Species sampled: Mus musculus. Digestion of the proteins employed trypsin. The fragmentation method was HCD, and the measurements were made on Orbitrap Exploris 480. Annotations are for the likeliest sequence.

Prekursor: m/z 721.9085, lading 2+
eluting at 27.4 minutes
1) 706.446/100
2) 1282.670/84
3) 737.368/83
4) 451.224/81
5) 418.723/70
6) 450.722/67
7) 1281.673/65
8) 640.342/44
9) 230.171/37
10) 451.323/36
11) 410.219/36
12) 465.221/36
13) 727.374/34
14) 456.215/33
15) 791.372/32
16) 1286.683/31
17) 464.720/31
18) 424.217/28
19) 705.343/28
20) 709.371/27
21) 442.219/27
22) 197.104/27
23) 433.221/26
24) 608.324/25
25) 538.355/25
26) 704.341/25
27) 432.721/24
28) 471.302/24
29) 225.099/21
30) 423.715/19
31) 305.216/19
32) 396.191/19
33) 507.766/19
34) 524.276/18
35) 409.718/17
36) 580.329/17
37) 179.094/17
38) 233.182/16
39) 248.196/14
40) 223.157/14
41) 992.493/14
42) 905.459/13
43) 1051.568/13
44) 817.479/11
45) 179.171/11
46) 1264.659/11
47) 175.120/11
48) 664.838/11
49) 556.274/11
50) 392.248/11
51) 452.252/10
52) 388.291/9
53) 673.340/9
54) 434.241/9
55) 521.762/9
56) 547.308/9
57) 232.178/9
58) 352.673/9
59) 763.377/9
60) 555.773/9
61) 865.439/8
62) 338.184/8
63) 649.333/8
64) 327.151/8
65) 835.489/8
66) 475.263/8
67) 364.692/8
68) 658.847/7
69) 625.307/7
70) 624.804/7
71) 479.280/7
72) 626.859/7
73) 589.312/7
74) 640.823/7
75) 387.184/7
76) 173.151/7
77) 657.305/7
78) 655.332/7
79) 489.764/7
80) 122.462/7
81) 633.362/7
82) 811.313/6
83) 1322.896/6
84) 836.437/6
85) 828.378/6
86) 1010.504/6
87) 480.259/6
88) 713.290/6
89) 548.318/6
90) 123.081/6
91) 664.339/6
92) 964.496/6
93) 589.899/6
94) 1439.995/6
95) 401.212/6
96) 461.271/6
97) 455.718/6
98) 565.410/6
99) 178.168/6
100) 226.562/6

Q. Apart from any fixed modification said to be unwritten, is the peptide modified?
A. Yes, specifically a TMTpro tag on the N-terminus and a TMTpro tag on K8.

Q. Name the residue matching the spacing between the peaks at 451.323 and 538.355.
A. The separation is 87.032, consistent with serine (S) at residue mass 87.032.

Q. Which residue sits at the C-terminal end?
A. K = lysine.

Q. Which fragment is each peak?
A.
451.323,y1
538.355,y2
706.446,y4
835.489,y5
1051.568,y7
392.248,b1
479.280,b2
608.324,b3
737.368,b4
905.459,b6
992.493,b7
817.479,y5-H2O
461.271,b2-H2O
580.329,a3
709.371,a4
964.496,a7
305.216,whole tag

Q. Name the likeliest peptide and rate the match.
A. [TMTpro]-SSEEPASK[TMTpro]
P(correct): 99%
Not ruled out: n/a

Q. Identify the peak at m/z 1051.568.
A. Ion y7 is the peak at m/z 1051.568: the last 7 residues (SEEPASK), charge 1+.

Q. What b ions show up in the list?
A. b1, b2, b3, b4, b6 and b7.

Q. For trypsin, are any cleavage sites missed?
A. No missed sites.